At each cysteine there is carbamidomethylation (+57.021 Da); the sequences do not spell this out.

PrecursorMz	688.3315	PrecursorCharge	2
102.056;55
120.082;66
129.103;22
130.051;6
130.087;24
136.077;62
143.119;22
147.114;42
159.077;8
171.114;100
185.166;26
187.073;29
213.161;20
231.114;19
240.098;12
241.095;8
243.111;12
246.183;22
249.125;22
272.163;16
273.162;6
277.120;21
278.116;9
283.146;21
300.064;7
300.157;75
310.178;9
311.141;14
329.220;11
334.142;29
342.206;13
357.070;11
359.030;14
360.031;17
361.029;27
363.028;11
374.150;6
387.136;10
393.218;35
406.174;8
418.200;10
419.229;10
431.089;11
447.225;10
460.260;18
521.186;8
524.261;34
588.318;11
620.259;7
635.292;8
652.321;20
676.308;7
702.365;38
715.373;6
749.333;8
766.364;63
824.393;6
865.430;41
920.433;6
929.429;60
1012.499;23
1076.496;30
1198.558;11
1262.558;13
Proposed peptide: LGEFYNQMM[+15.9949]VK
Est. probability: 0.95
Share of listed intensity explained: 81%; Cleavages seen: 10 of 10; Observed mass: 1374.648 Da; Residues whose order the peaks leave open: none
Peaks accounted for: 147.114 y1, 246.183 y2, 393.218 y3, 524.261 y4, 652.321 y5, 766.364 y6, 929.429 y7, 1076.496 y8, 1262.558 y10, 171.114 b2, 300.157 b3, 447.225 b4, 129.103 y1-H2O, 130.087 y1-NH3, 329.220 y3-CH4SO, 460.260 y4-CH4SO, 588.318 y5-CH4SO, 635.292 y5-NH3, 702.365 y6-CH4SO, 749.333 y6-NH3, 865.430 y7-CH4SO, 1012.499 y8-CH4SO, 1198.558 y10-CH4SO, 143.119 a2, 272.163 a3, 419.229 a4, 159.077 internal GE-CO, 187.073 internal GE, 243.111 internal NQ, 249.125 internal EF-CO, 277.120 internal EF, 278.116 internal YN, 283.146 internal FY-CO, 311.141 internal FY, 334.142 internal GEF, 374.150 internal NQM, 406.174 internal YNQ, 521.186 internal NQMM[+15.9949], 102.056 E immonium, 120.082 F immonium, 136.077 Y immonium

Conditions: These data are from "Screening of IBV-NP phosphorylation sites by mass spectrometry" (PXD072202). The study covers Influenza B virus and Influenza B virus (B/Yamanashi/61/2008). The study asks how the cellular phosphatase PPM1G regulates influenza virus nucleoprotein (NP) phosphorylation, polymerization and degradation during viral replication. This dataset is a single in-gel digest run used to map phosphorylation sites on influenza B virus NP. Recorded for this sample: strain: B/Yamanashi/61/2008; extract: in-gel tryptic digest. Digested with trypsin. Acquisition instrument: Q Exactive.